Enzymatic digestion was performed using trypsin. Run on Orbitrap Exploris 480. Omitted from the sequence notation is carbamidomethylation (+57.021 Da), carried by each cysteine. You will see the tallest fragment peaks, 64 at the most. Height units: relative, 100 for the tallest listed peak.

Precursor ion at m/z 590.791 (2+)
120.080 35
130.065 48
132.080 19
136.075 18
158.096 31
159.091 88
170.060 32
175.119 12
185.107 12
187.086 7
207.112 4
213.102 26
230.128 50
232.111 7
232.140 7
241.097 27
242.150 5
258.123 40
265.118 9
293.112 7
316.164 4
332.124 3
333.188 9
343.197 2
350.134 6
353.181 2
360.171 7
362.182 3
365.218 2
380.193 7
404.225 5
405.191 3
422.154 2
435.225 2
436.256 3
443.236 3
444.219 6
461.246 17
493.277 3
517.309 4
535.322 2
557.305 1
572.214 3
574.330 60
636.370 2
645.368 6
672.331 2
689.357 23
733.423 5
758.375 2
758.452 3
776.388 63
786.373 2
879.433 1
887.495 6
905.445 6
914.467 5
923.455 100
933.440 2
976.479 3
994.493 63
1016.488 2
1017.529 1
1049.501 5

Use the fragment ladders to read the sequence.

The precursor ion (m/z 590.791, charge 2+) has a neutral mass of 1179.567 Da.

Reading from the C-terminal end, the y series starts at water plus a proton (19.018):
y1 175.119: +156.101 = R
y2 232.140: +57.021 = G
y3 333.188: +101.048 = T
y4 461.246: +128.058 = Q
y5 574.330: +113.084 = L/I
y6 689.357: +115.027 = D
y7 776.388: +87.031 = S
y8 923.455: +147.067 = F
y9 994.493: +71.038 = A
Last y ion to MH+: 186.08 = W

b ions, from the N-terminus, starting at a proton (1.007):
b2 258.123: +257.116 = a gap that may be A + W, or E + Q (this step gives no order)
b3 405.191: +147.068 = F

The peptide in the match is WAFSDIQTGR, at 1179.567 Da by calculation. Telling L from I takes more than these masses.

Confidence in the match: secure, 99%
Peak assignments:
923.455 → y8
159.091 → imm(W)
776.388 → y7
994.493 → y9
574.330 → y5
230.128 → a2
258.123 → b2
120.080 → imm(F)
689.357 → y6
461.246 → y4
175.119 → y1
333.188 → y3
232.140 → y2
350.134 → FSD internal
444.219 → y4-NH3
905.445 → y8-H2O
242.150 → IQ internal
316.164 → y3-NH3
332.124 → FSD-H2O internal
405.191 → b3
976.479 → y9-H2O
443.236 → y4-H2O
758.375 → y7-H2O
343.197 → IQT internal
672.331 → y6-NH3
557.305 → y5-NH3